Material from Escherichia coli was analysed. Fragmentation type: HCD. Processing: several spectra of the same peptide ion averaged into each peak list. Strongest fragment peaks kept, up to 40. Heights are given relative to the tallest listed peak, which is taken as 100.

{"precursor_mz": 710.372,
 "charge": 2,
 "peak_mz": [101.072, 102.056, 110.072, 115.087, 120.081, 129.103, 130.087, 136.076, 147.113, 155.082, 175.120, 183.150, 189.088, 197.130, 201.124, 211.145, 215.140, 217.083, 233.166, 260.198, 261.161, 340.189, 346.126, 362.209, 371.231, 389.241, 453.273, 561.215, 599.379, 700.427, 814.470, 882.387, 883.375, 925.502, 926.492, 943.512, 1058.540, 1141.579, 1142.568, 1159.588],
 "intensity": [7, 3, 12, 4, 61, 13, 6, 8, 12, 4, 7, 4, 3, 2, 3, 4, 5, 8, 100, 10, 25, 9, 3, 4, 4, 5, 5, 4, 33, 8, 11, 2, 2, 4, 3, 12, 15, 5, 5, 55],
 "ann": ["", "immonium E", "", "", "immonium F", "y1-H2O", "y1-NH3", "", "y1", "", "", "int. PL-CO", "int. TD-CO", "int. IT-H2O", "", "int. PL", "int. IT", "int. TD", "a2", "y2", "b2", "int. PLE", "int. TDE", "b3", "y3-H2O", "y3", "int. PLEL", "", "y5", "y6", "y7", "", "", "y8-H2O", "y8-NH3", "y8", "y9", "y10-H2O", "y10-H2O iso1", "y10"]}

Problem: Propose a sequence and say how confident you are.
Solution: FITDENTPLELK
Confidence: 0.99

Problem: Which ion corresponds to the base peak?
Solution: Identity of m/z 233.166: a2 - the first 2 residues (FI), charge 1+, minus CO.

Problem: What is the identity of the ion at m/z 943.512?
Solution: Assignment for m/z 943.512: y8, i.e. the last 8 residues (ENTPLELK), charge 1+.